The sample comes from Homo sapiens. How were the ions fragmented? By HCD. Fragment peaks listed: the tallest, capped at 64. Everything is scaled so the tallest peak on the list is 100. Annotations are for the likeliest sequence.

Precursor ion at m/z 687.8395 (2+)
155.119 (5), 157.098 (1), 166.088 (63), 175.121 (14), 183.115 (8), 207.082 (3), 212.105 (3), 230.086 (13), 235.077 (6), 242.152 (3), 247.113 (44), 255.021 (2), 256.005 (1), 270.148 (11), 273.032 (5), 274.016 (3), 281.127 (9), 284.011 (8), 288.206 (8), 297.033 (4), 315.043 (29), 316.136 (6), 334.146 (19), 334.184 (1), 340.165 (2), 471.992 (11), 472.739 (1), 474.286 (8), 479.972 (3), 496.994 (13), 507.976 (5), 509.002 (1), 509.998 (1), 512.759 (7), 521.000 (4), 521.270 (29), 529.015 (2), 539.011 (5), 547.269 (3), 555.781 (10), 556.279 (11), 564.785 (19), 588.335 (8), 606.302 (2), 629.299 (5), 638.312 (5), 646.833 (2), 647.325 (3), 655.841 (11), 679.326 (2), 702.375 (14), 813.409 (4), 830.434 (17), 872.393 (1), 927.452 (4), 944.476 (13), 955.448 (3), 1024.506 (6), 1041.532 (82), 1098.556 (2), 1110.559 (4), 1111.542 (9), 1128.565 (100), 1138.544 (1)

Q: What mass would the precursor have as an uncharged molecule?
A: M = (m/z − 1.00728) × 2 = 1373.664 Da.

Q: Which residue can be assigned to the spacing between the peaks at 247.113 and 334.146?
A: Subtraction gives 87.033, which matches the residue mass of serine (S) (87.032).

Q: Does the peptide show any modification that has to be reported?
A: Affirmative: oxidation on M2.

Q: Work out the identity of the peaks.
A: y1 +R 175.121, y2 +L 288.206, y3 +W 474.286, y4 +N 588.335, y5 +N 702.375, y6 +Q 830.434, y7 +N 944.476, y7^2 472.739, y8 +P 1041.532, y8^2 521.270, y9 +S 1128.565, y9^2 564.785, b2 +VM[Oxidation] 247.113, b3 +S 334.146, y6-17 813.409, y7-17 927.452, y8-17 1024.506, y8-17^2 512.759, y9-18 1110.559, y9-17 1111.542, y9-18^2 555.781, y10-18^2 629.299, b2-64 183.115, b3-64 270.148, b3-18 316.136, p-64^2 655.841, p-17^2 679.326, int. M[Oxidation]S-28 207.082, int. PN 212.105, int. M[Oxidation]S 235.077, int. PNQ 340.165, y9-18^2 iso1 556.279

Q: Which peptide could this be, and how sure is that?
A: VM[Oxidation]SPNQNNWLR (confident, 99%)

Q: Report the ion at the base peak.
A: mz=1128.565; ion=y9; description=the last 9 residues (SPNQNNWLR), charge 1+

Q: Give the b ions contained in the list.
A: b2 and b3.